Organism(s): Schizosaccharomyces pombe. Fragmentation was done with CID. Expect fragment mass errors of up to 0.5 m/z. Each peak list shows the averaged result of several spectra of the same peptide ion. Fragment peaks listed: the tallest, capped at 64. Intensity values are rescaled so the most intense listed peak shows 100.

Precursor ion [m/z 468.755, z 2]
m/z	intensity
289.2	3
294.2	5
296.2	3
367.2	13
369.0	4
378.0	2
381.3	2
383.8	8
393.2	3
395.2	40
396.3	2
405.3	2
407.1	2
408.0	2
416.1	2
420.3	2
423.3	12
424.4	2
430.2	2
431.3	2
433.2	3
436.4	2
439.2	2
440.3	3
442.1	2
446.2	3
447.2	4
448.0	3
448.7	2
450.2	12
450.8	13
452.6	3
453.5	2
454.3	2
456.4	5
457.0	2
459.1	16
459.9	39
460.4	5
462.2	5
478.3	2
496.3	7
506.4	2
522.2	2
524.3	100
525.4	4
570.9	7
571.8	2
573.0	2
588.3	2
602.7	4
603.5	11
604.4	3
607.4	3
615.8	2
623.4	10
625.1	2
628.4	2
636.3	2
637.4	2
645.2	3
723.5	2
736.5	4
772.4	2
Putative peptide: EALVTEFK
Assignment confidence: high, 99%
Not ruled out: none close
Modifications: none; Monoisotopic mass: 935.4964 Da; Matched intensity: 55%; Bond coverage: 5 of 7; Taxon: Schizosaccharomyces pombe
Assignments: 524.3: y4, 395.2: b4-H2O or y7-H2O++, 459.9: parent-H2O++, 423.3: y3, 623.4: y5, 496.3: b5-H2O, 294.2: y2, 525.4: y4 M+1, 736.5: y6, 296.2: b3-H2O, 772.4: b7-H2O, 424.4: y3 M+1